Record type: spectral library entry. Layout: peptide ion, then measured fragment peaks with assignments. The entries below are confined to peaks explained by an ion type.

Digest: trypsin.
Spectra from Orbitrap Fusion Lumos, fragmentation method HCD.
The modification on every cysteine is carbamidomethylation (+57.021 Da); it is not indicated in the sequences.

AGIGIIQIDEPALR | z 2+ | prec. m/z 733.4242
- 143.118: 10 <internal GI-CO>
- 171.113: 6 <internal GI>
- 175.119: 13 <y1>
- 242.150: 17 <b3>
- 271.177: 12 <y2-NH3>
- 284.197: 8 <internal IGI>
- 299.172: 55 <b4>
- 384.262: 46 <a5>
- 412.257: 32 <b5>
- 456.294: 33 <y4>
- 497.346: 9 <a6>
- 525.341: 7 <b6>
- 585.338: 36 <y5>
- 700.365: 42 <y6>
- 813.450: 49 <y7>
- 923.501: 8 <y8-H2O>
- 924.486: 15 <y8-NH3>
- 941.509: 88 <y8>
- 1054.593: 100 <y9>
- 1167.679: 10 <y10>
- 1224.699: 25 <y11>
Certainty: high

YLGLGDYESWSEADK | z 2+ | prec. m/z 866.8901
- 129.103: 27 <y1-H2O>
- 136.076: 100 <imm(Y)>
- 143.118: 20 <internal LG-CO>
- 147.113: 17 <y1>
- 159.092: 20 <imm(W)>
- 171.114: 13 <internal LG>
- 228.135: 12 <internal GLG>
- 249.160: 87 <a2>
- 277.155: 35 <b2>
- 334.177: 51 <b3>
- 462.220: 12 <y4>
- 549.252: 28 <y5>
- 735.332: 18 <y6>
- 822.364: 34 <y7>
- 951.405: 21 <y8>
- 1114.471: 26 <y9>
- 1229.508: 16 <y10>
- 1286.514: 66 <y11>
- 1399.613: 11 <y12>
- 1456.624: 55 <y13>
Certainty: high

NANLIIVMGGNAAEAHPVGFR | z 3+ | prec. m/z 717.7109
- 110.072: 100 <imm(H)>
- 120.081: 81 <imm(F)>
- 175.120: 69 <y1>
- 186.088: 64 <b2>
- 300.129: 51 <b3>
- 413.215: 64 <b4>
- 575.334: 90 <y5>
- 641.821: 41 <y13++>
- 707.342: 60 <y14++>
- 712.392: 41 <y6>
- 756.875: 48 <y15++>
- 813.418: 41 <y16++>
- 912.470: 38 <y8>
- 983.509: 54 <y9>
- 1282.639: 44 <y13>
Certainty: high